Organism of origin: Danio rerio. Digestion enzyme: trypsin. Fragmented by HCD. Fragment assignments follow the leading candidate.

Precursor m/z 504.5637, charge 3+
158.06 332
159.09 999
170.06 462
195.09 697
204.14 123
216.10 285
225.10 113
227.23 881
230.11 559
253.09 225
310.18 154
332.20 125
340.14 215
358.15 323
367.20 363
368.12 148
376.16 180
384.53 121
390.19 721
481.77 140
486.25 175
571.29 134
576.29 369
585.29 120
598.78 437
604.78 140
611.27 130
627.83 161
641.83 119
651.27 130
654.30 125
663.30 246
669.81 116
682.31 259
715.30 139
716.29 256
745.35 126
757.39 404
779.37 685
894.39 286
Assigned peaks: 204.14 is y2 +GK, 332.20 is y3 +Q, 611.27 is y5 +E[+21.9819]Q, 682.31 is y6 +A, 779.37 is y7 +P, 390.19 is y7 2+, 894.39 is y8 +D, 598.78 is y11 2+ +SSK, 663.30 is y12 2+ +E, 654.30 is y12-H2O 2+, 715.30 is b6-H2O, 716.29 is b6-NH3, 159.09 is imm W
Peptide call: WESSKDPAEQQGK + a sodium ion in place of a proton (+21.982 Da) (site open) - fairly confident
Measured neutral mass: 1510.669 Da